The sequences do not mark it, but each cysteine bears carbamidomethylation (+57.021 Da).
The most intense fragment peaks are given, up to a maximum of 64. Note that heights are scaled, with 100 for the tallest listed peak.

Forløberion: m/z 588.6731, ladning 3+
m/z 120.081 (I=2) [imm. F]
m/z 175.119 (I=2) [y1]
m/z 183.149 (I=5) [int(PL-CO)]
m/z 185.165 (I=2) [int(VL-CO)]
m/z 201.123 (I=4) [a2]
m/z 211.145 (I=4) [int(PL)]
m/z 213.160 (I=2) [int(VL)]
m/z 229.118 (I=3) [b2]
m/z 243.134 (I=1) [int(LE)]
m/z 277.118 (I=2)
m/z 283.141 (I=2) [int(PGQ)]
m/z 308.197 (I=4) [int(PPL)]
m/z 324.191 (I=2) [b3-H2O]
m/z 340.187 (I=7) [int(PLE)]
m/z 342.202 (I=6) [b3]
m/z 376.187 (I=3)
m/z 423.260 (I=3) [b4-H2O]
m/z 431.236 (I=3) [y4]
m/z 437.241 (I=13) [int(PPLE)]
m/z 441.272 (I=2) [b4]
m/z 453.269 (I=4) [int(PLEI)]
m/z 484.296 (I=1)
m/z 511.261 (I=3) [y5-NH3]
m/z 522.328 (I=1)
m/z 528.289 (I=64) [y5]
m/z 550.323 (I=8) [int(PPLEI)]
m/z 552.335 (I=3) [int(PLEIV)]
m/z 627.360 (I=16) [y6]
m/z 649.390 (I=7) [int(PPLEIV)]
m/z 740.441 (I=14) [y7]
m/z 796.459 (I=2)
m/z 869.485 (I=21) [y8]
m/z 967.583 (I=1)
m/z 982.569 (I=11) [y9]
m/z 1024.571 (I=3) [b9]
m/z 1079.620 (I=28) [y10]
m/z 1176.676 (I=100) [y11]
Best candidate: EVLVFPPLEIVPGQAR (confidence 99%)
Calculated mass: 1762.9982 Da
Precursor mass error: -0.4 ppm
Matched intensity: 97%
Bonds covered: 12 of 15
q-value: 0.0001
Protein match: Nuclear pore membrane glycoprotein 210 (LOC113491631, A0A7E5V897)
Position in protein: 974-989
Protein's organism: Trichoplusia ni
Precursor neutral mass: 1762.997 Da
Order not shown by the fragments: E1-V2, G13-A15

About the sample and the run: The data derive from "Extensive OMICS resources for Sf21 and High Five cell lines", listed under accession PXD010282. The study's record names Spodoptera frugiperda and Trichoplusia ni. The sample: strain: High Five; material: cells; extract: tryptic peptides, high pH reversed-phase prefractionated; method: MaxQuant Andromeda peak list, HCD FTMS. The proteins were cleaved with trypsin. Multiply charged fragments may be listed at their singly charged m/z, since the data were charge-deconvoluted.